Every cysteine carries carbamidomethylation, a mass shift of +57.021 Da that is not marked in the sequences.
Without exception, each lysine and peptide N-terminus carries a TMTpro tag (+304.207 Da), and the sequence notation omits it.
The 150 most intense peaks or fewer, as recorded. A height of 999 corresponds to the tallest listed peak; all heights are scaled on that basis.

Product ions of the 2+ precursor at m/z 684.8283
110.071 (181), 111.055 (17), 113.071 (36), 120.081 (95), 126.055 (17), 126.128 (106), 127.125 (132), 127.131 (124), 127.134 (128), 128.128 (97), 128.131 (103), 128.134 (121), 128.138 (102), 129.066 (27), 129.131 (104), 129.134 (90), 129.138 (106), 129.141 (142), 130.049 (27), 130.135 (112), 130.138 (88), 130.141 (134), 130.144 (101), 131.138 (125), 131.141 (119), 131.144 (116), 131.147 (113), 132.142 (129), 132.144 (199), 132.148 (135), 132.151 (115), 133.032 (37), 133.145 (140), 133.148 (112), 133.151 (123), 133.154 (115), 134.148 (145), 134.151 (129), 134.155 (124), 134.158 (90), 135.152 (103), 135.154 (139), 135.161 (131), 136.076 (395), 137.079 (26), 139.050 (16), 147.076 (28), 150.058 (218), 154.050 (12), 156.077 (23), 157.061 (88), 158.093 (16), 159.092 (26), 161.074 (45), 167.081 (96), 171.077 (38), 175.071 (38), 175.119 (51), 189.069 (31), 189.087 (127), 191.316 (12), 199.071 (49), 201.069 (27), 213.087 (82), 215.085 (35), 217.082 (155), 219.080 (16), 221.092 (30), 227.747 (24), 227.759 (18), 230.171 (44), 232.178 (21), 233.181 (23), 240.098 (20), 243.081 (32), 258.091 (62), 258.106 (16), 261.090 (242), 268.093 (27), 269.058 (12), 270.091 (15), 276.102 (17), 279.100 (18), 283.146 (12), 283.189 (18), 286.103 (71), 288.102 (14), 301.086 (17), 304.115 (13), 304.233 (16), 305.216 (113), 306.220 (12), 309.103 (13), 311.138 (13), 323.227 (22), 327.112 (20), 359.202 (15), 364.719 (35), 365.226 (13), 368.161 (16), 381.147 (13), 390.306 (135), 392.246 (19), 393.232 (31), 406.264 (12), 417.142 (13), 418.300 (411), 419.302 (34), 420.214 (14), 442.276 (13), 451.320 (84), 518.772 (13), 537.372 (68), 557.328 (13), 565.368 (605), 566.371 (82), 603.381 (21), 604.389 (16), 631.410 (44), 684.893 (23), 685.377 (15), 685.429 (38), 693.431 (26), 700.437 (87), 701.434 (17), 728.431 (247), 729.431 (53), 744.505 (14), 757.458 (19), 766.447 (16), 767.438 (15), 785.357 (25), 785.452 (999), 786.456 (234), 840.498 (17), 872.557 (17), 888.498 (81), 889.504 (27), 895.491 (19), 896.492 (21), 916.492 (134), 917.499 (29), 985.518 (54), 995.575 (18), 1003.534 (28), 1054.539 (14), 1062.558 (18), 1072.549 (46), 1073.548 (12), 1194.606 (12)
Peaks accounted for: y1 150.06 | y2 279.10 | b1 418.30 | b2 565.37 | b3 728.43 | b4 785.45 | b5 916.49 | b6 1003.53 | y2-H2O 261.09 | b4-H2O 767.44 | b6-H2O 985.52 | b7-H2O 1072.55 | a1 390.31 | a2 537.37 | a3 700.44 | a4 757.46 | a5 888.50 | internal SS-CO 147.08 | internal SS-H2O 157.06 | internal GM-CO 161.07 | internal SS 175.07 | internal GM 189.07 | internal SE-CO 189.09 | internal SE-H2O 199.07 | internal MS-H2O 201.07 | internal SE 217.08 | internal MS 219.08 | internal YG 221.09 | internal GMS-H2O 258.09 | internal GMS 276.10 | internal FY-CO 283.15 | internal SSE-H2O 286.10 | internal SSE 304.12 | internal FY 311.14 | internal FYG 368.16 | imm(F) 120.08 | imm(Y) 136.08 | whole tag 305.22 | tag reporter 126.13 | tag reporter 127.13 | tag reporter 127.13 | tag reporter 127.13 | tag reporter 128.13 | tag reporter 128.13 | tag reporter 128.13 | tag reporter 128.14 | tag reporter 129.13 | tag reporter 129.13 | tag reporter 129.14 | tag reporter 129.14 | tag reporter 130.14 | tag reporter 130.14 | tag reporter 130.14 | tag reporter 130.14 | tag reporter 131.14 | tag reporter 131.14 | tag reporter 131.14 | tag reporter 131.15 | tag reporter 132.14 | tag reporter 132.14 | tag reporter 132.15 | tag reporter 132.15 | tag reporter 133.15 | tag reporter 133.15 | tag reporter 133.15 | tag reporter 133.15 | tag reporter 134.15 | tag reporter 134.15 | tag reporter 134.16 | tag reporter 134.16 | tag reporter 135.15 | tag reporter 135.15 | tag reporter 135.16 | imm(Y) isotope 137.08 | whole tag isotope 306.22 | b1 isotope 419.30 | b2 isotope 566.37 | b3 isotope 729.43 | b4 isotope 786.46 | a5 isotope 889.50 | b5 isotope 917.50 | b7-H2O isotope 1073.55
Leading candidate: LFYGMSSEM
Probability correct: 0.99
Competing matches: -
Modifications: only the fixed ones; Calculated mass: 1367.6426 Da; Share of listed intensity explained: 84%; Cleavages seen: 8 of 8; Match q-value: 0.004; Source protein: GMP reductase 2 (GMPR2, Q9P2T1); Position in protein: 265-273; Organism: Homo sapiens; Residues whose order the peaks leave open: none

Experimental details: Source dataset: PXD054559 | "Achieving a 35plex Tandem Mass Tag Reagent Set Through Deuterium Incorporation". The sample derives from Homo sapiens. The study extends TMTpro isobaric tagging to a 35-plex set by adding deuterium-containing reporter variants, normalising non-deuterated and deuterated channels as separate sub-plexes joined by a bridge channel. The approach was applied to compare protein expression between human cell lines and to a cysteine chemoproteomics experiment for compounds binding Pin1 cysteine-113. Conditions of this sample: material: cells. Proteins were digested with trypsin. The spectra were recorded with HCD fragmentation.